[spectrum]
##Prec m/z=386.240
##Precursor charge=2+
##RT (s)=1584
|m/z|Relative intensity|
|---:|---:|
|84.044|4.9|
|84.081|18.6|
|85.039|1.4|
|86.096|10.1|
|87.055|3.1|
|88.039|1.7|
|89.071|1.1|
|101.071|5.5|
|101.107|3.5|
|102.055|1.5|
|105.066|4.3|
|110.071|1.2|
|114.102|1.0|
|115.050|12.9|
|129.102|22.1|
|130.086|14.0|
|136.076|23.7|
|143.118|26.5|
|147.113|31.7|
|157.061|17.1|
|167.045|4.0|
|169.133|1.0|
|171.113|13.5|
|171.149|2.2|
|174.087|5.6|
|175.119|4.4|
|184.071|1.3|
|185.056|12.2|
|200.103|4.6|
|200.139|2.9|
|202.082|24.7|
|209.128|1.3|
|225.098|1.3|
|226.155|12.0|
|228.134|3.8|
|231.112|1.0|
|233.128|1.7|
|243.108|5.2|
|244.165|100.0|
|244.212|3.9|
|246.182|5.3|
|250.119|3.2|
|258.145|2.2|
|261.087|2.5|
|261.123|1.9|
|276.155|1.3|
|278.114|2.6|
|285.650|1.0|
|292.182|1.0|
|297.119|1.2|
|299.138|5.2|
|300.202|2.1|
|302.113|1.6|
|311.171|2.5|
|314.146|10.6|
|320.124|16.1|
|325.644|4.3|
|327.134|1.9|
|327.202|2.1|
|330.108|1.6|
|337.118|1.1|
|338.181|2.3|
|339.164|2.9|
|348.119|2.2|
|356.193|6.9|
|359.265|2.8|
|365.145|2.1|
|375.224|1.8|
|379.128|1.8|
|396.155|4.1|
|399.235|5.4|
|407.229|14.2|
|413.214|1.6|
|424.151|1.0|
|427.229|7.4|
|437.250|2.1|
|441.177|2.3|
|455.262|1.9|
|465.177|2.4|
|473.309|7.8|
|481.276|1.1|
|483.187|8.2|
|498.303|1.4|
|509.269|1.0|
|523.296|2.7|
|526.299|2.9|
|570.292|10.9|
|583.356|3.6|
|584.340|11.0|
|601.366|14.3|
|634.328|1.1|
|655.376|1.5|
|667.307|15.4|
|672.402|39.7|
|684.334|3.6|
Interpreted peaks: 147.11 (y1) | 246.18 (y2) | 359.27 (y3) | 473.31 (y4) | 601.37 (y5) | 672.40 (y6) | 171.11 (b2) | 413.21 (b4) | 526.30 (b5) | 129.10 (y1-H2O) | 130.09 (y1-NH3) | 584.34 (y5-NH3) | 655.38 (y6-NH3) | 509.27 (b5-NH3) | 143.12 (a2) | 498.30 (a5) | 314.15 (internal AQN) | 327.20 (internal NIV) | 356.19 (internal QNI) | 427.23 (internal AQNI) | 455.26 (internal QNIV) | 84.04 (imm. Q-NH3) | 84.08 (imm. K-NH3) | 86.10 (imm. L/I) | 87.06 (imm. N) | 101.07 (imm. Q) | 101.11 (imm. K)
Likeliest peptide: VAQNIVK
ID confidence: very high, 99%
PTMs: none | Formula: C34H62N10O10 | Bonds covered: 6 of 6 | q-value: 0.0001 | Organism: Entamoeba histolytica | Neutral mass: 770.465 Da | Residues the ladder does not order: none

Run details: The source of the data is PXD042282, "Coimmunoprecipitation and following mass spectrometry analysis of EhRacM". organism=Entamoeba histolytica HM-1:IMSS. Experimental condition: strain: HM-1:IMSS; material: trophozoites; genotype: empty vector (pEhEx-HA mock); treatment: DSP crosslinking; medium: BIS medium; extract: anti-HA co-immunoprecipitation eluate. Protein cleavage by trypsin. Tandem mass spectra were obtained on Orbitrap Fusion Lumos.